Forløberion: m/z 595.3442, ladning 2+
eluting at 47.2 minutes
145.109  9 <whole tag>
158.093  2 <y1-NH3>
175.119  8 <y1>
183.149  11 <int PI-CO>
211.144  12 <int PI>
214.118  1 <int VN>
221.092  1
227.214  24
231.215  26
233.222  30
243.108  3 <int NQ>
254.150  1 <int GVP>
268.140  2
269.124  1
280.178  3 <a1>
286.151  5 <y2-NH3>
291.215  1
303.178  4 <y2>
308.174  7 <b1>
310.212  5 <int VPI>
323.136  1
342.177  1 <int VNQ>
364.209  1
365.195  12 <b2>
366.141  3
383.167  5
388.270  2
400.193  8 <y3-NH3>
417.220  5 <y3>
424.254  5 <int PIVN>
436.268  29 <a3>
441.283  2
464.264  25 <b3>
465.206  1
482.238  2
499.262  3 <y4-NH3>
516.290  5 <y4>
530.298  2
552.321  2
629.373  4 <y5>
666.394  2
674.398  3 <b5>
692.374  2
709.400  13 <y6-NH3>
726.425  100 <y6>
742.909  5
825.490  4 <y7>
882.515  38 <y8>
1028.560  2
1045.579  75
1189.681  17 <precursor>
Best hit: [+144.1021]-YGVPIVNQR - 0.99
Mods: an iTRAQ 4-plex tag on the N-terminus | Precursor mass error: +0.1 ppm | Matched intensity: 64% | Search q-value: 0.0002 | From protein: UPF0210 protein NGO_1297 (NGO_1297, Q5F786) | Organism: Neisseria gonorrhoeae | Precursor neutral mass: 1188.674 Da | Residues the ladder does not order: none

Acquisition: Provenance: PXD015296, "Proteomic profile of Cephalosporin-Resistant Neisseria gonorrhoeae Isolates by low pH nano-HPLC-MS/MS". Taxon: Neisseria gonorrhoeae. The study compares the whole-cell proteomes of three extended-spectrum cephalosporin-resistant Neisseria gonorrhoeae clinical isolates with the susceptible reference strain ATCC 49226 to explore resistance mechanisms. All four strains were labelled with iTRAQ 4plex, mixed, and fractionated by high-pH reversed-phase chromatography before low-pH nano-LC-MS/MS. Sample details: material: cells; medium: GC agar; time: 20 h growth; extract: whole-cell lysate, tryptic peptides; itraq channels: reference strain ATCC 49226 (114) and three cephalosporin-resistant clinical isolates (115, 116, 117). The proteins had been digested by trypsin. Measurements were performed with Q Exactive as the instrument.